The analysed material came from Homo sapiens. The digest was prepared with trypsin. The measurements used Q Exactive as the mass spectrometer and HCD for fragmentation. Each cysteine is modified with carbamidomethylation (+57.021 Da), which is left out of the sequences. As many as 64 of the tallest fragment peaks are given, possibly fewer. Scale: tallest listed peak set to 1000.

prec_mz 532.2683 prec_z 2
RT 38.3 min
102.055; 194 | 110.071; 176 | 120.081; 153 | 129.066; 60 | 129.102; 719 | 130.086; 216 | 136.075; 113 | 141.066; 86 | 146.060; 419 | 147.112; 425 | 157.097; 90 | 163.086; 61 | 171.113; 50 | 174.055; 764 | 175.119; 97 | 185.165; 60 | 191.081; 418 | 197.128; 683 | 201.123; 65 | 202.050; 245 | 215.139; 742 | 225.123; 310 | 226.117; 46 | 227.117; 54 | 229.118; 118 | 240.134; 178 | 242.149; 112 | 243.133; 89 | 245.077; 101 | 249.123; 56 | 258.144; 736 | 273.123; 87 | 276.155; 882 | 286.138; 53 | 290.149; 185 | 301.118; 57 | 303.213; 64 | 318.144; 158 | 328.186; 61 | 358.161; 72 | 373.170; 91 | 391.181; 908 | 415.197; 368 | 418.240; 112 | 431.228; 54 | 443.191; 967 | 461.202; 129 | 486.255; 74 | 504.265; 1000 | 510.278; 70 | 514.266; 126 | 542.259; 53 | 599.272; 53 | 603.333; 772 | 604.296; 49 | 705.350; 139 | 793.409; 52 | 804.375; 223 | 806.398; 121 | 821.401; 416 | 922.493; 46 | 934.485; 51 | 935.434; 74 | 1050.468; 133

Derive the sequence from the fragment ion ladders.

The precursor at m/z 532.2683, charge 2+, has a neutral mass of 1062.522 Da.

With water plus a proton (19.018) as the starting point, the y ladder from the C-terminus reads:
y1 147.112: +128.094 = K
y2 276.155: +129.043 = E
y3 391.181: +115.026 = D
y4 504.265: +113.084 = L/I
y5 603.333: +99.068 = V
y(n) 821.401: +218.068 = possibly A + M(+15.99), or M + S
y(n) 934.485: +113.084 = L/I
Gap between the last y ion and the whole peptide (MH+): 129.04 = E

b series, N-terminal residue first, counted from a proton (1.007):
b2 243.133: +242.126 = possibly E + L/I, or K + N
b(n) 461.202: +218.069 = possibly A + M(+15.99), or M + S

These singly charged ions give only part of the sequence: EL<218.069>VLDEK. L = Leu or Ile.

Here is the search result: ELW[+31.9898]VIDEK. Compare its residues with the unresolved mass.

The gap of 218.069 is W[+31.9898], calculated 218.069.
Its calculated mass is 1062.523 Da, and the precursor gives 1062.522.

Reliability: 0.90
Fragment matches: 504.265: y4, 443.191: b3-H2O, 391.181: y3, 276.155: y2, 603.333: y5, 215.139: a2, 258.144: y2-H2O, 129.102: y1-H2O, 147.112: y1, 821.401: y6, 225.123: b2-H2O, 804.375: y6-NH3, 130.086: y1-NH3, 102.055: a1, 290.149: int(W[+31.9898]V-CO), 318.144: int(W[+31.9898]V), 461.202: b3, 229.118: int(ID), 245.077: int(DE), 373.170: y3-H2O, 243.133: b2, 486.255: y4-H2O, 358.161: int(IDE), 201.123: int(ID-CO), 328.186: int(VID), 431.228: int(LW[+31.9898]V), 542.259: b4-H2O, 934.485: y7